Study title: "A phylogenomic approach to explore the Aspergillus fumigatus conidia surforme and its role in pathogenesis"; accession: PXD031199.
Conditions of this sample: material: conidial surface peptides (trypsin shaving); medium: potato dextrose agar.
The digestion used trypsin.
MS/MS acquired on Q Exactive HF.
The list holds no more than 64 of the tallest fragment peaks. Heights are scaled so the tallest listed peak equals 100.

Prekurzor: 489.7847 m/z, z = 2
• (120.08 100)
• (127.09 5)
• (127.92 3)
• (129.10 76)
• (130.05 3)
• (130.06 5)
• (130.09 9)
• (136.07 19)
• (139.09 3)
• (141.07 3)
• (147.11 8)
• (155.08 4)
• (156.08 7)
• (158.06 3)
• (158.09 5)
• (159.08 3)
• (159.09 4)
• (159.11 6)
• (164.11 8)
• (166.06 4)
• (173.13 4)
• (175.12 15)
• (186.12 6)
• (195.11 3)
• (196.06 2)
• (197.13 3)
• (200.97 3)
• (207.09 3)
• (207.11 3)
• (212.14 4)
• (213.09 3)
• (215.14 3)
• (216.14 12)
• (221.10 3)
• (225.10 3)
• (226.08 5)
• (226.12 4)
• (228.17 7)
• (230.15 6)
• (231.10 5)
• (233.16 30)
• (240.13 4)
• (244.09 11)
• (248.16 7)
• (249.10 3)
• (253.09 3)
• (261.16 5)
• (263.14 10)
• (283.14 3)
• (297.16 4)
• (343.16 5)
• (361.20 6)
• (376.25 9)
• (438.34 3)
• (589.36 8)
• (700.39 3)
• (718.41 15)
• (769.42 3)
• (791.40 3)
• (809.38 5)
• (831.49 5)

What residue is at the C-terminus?
It is lysine (K).

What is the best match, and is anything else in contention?
FLENVKTK 0.99

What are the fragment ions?
m/z 147.11: y1
m/z 248.16: y2
m/z 376.25: y3
m/z 589.36: y5
m/z 718.41: y6
m/z 831.49: y7
m/z 261.16: b2
m/z 129.10: y1-H2O
m/z 130.09: y1-NH3
m/z 230.15: y2-H2O
m/z 700.39: y6-H2O
m/z 233.16: a2
m/z 343.16: int ENV
m/z 120.08: imm F